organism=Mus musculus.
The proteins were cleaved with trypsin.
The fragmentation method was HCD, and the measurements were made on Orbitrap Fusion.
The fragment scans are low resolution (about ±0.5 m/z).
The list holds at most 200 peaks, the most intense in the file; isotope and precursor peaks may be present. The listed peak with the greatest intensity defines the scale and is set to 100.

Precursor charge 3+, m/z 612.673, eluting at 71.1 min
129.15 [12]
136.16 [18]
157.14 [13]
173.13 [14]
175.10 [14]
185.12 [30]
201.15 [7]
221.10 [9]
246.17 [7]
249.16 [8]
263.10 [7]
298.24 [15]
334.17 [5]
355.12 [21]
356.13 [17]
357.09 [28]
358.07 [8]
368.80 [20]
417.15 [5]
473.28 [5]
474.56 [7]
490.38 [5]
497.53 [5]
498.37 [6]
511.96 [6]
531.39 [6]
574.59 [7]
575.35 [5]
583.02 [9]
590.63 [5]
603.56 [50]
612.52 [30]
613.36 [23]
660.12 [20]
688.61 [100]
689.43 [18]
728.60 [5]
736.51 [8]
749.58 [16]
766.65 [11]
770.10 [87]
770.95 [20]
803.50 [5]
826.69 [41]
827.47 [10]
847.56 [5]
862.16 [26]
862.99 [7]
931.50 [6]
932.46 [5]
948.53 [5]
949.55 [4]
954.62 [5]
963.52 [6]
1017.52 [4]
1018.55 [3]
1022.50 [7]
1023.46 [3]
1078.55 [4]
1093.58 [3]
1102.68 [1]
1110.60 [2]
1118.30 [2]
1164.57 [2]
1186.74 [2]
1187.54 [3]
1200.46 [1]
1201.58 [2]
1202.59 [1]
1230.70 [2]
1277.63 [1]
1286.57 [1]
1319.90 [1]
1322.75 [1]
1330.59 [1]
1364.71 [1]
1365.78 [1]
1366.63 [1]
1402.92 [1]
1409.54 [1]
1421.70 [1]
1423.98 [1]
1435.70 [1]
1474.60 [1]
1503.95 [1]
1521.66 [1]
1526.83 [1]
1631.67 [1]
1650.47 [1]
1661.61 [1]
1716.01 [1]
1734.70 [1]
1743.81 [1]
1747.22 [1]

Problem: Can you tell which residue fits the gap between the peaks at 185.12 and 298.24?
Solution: The gap comes to 113.12. The residue that fits is leucine or isoleucine (L/I), residue mass 113.08.

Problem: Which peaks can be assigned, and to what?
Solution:
* 175.10 = y1
* 736.51 = y5
* 368.80 = y5 2+
* 948.53 = y7
* 531.39 = y8 2+
* 603.56 = y10 2+
* 660.12 = y11 2+
* 688.61 = y12 2+
* 770.10 = y13 2+
* 826.69 = y14 2+
* 862.16 = y15 2+
* 185.12 = b2
* 298.24 = b3
* 931.50 = y7-NH3
* 1187.54 = y10-H2O
* 490.38 = a5
* 157.14 = a2 or y1-H2O
* 136.16 = imm. Y

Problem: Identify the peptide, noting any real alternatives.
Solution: LALYGLGSIPDERLYR
P(correct): 99%
Runners-up: none in contention

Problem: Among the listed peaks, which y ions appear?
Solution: y1, y5, y7, y8, y10, y11, y12, y13, y14 and y15.

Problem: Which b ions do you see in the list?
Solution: b2 and b3.

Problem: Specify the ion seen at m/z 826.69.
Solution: For m/z 826.69, the assignment is y14 2+: the last 14 residues (LYGLGSIPDERLYR), charge 2+.

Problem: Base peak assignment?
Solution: The m/z 688.61 peak is y12 2+, meaning the last 12 residues (GLGSIPDERLYR), charge 2+.